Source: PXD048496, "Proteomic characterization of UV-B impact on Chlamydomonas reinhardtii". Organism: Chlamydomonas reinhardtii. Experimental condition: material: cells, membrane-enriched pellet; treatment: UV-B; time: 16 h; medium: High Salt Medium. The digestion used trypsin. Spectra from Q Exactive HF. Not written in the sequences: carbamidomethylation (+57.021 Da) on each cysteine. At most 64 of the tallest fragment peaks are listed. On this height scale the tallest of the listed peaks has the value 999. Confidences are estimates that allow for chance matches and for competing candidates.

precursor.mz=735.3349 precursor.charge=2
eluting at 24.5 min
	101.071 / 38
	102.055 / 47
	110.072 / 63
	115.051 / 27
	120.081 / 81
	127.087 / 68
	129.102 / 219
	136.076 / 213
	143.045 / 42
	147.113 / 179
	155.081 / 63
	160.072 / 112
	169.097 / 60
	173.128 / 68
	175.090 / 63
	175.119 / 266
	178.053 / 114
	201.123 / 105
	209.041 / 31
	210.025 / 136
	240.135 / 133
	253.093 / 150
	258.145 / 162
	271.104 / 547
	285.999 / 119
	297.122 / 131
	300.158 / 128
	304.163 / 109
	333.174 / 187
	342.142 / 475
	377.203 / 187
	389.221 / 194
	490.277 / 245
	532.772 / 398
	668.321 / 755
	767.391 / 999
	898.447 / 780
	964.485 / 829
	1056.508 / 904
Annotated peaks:
147.113: y1 +K
377.203: y3 +TE
668.321: y5 +YQ
767.391: y6 +V
898.447: y7 +M
143.045: b1 +[Formyl]-N
271.104: b2 +Q
342.142: b3 +A
129.102: y1-H2O
258.145: y2-H2O
253.093: b2-H2O
115.051: a1
101.071: immonium Q
102.055: immonium E
136.076: immonium Y
Potential peptides:
  [Formyl]-NQAETMVYQTEK, very likely, 90%
Chemical formula: C61H96N16O24S
Calculated mass: 1468.6504 Da
Precursor mass error: +3.3 ppm
Share of listed intensity explained: 51%
Backbone bonds with an ion: 8 of 11
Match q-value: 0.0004